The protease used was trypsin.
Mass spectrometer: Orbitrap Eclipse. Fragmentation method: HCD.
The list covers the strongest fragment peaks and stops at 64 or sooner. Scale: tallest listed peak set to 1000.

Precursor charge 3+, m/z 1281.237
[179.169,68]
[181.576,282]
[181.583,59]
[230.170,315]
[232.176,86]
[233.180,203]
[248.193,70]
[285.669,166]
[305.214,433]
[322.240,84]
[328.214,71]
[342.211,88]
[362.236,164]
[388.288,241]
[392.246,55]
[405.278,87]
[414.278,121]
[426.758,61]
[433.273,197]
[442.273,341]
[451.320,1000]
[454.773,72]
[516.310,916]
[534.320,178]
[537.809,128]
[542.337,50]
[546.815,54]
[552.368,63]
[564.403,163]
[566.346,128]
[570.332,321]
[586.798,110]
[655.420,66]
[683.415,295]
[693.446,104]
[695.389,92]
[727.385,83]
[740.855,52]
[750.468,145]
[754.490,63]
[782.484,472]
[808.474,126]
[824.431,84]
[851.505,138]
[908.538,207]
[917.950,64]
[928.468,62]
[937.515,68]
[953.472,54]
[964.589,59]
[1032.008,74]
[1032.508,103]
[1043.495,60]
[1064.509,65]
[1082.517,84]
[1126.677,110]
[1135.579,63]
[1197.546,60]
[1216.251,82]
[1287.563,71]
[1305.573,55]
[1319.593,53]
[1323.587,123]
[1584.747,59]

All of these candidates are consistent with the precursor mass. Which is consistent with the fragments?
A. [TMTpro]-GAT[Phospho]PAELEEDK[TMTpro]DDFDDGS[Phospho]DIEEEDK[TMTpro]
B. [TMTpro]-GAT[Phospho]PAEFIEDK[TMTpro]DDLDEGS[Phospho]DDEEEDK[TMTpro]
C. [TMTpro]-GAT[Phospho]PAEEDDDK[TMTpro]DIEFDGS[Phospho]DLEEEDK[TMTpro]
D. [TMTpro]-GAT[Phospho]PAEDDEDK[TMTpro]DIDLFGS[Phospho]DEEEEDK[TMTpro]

[TMTpro]-GAT[Phospho]PAEDDEDK[TMTpro]DIDLFGS[Phospho]DEEEEDK[TMTpro], listed as D. b and y ions that find a matching peak: 7 for A, 7 for B, 7 for C and 9 for D.

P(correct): 0.99
Matched peaks: 451.32 y1, 566.35 y2, 695.39 y3, 824.43 y4, 953.47 y5, 1082.52 y6, 1197.55 y7, 362.24 b1, 433.27 b2, 1064.51 y6-H2O, 1323.59 y9-H3PO4, 516.31 b3-H3PO4, 928.47 b7-H3PO4, 1043.50 b8-H3PO4, 1287.56 b10-H3PO4, 917.95 b12-H3PO4++, 1032.01 b14-H3PO4++, 405.28 a2, 305.21 intact tag, 1032.51 b14-H3PO4++ iso1